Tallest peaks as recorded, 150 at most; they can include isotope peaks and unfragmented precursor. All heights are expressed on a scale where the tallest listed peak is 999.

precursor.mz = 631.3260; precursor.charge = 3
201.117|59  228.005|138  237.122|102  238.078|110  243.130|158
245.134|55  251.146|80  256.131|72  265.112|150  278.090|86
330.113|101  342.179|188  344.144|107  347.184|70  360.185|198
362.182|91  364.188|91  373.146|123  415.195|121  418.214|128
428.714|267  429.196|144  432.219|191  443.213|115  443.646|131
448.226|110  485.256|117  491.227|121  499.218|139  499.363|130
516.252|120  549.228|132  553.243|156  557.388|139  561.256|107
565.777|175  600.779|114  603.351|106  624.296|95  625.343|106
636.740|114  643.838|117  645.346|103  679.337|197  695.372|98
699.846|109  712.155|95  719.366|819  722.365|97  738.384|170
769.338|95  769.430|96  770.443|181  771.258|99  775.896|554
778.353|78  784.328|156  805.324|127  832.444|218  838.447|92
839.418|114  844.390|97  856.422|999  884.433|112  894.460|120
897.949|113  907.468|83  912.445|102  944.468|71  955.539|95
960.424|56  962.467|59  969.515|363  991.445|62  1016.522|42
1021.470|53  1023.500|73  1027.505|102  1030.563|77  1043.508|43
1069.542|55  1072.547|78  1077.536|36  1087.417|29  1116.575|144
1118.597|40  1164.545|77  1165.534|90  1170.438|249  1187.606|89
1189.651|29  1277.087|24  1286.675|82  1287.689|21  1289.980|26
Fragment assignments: 432.219 y_3, 719.366 y_6, 360.185 y_6²⁺, 856.422 y_7, 428.714 y_7²⁺, 969.515 y_8, 485.256 y_8²⁺, 1116.575 y_9, 1187.606 y_10, 1286.675 y_11, 643.838 y_11²⁺, 775.896 y_13²⁺, 832.444 y_14²⁺, 897.949 y_15²⁺, 342.179 b_3, 415.195 y_3-NH3, 1287.689 y_11 isotope
Matches: {"PMLYTVAFLHSTVQER": "99%"}
Modifications: none
Formula: C86H134N22O24S
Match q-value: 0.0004

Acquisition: The sample was sourced from Mus musculus. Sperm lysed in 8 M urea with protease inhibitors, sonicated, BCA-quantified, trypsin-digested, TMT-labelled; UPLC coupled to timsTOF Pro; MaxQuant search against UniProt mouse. Sample details: material: sperm from caudal epididymis; time: 8 weeks old; multiplexed genotypes: Tmem232 knockout and wild type. Peptides were produced with trypsin as the protease. The data come from timsTOF Pro. Multiply charged fragments may be listed at their singly charged m/z, since the data were charge-deconvoluted.